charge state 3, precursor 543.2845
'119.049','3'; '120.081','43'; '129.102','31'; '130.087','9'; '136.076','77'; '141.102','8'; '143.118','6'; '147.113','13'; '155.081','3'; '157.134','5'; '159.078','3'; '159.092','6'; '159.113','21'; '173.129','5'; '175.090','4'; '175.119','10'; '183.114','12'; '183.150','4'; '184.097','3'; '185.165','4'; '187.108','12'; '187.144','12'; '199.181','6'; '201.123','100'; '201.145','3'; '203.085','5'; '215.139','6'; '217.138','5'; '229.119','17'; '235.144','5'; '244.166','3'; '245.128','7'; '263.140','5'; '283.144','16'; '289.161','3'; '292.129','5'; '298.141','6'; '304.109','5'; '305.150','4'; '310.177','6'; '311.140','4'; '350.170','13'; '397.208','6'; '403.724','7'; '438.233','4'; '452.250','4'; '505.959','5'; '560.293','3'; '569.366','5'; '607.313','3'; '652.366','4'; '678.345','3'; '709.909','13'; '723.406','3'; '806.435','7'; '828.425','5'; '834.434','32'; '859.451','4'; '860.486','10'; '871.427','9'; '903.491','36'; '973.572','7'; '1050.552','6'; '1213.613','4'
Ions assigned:
| m/z | ion |
|---|---|
| 120.081 | imm(F) |
| 129.102 | y1-H2O |
| 130.087 | y1-NH3 |
| 136.076 | imm(Y) |
| 147.113 | y1 |
| 155.081 | internal T(-18.01)A |
| 159.113 | internal SV-CO |
| 187.108 | internal SV |
| 187.144 | internal TL-CO |
| 201.123 | a2 |
| 215.139 | internal TL |
| 229.119 | b2 |
| 235.144 | internal VY-CO |
| 245.128 | internal FP |
| 263.140 | internal VY |
| 283.144 | internal YF-CO |
| 292.129 | internal QY |
| 298.141 | b3-H2O |
| 310.177 | y2 |
| 311.140 | internal YF |
| 350.170 | internal SVY |
| 397.208 | b4-H2O |
| 403.724 | y7^2 |
| 438.233 | y3 |
| 452.250 | y8^2 |
| 607.313 | y10^2 |
| 652.366 | y5 |
| 723.406 | y6 |
| 806.435 | y7 |
| 903.491 | y8 |
| 1050.552 | y9 |
| 1213.613 | y10 |
Ranking:
1) DLSVYFPT(-18.01)ATLQYK (prob. 90%)
Modifications: dehydration on T8 | Elemental formula: C78H114N16O22 | Theoretical neutral mass: 1626.8294 Da | Matched intensity: 70% | Bonds covered: 10 of 13 | Precursor neutral mass: 1626.832 Da

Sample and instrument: The sample comes from Maribacter sp. MAR_2009_72. Conditions of this sample: strain: MAR_2009_72 (DSM 29384); material: cells; medium: HaHa_100V with 0.3 g/L casamino acids; treatment: galactose; dose: 2 g/L; time: harvest at OD600 0.25. Peptides were produced with trypsin as the protease. Fragmentation: HCD; instrument: Q Exactive HF.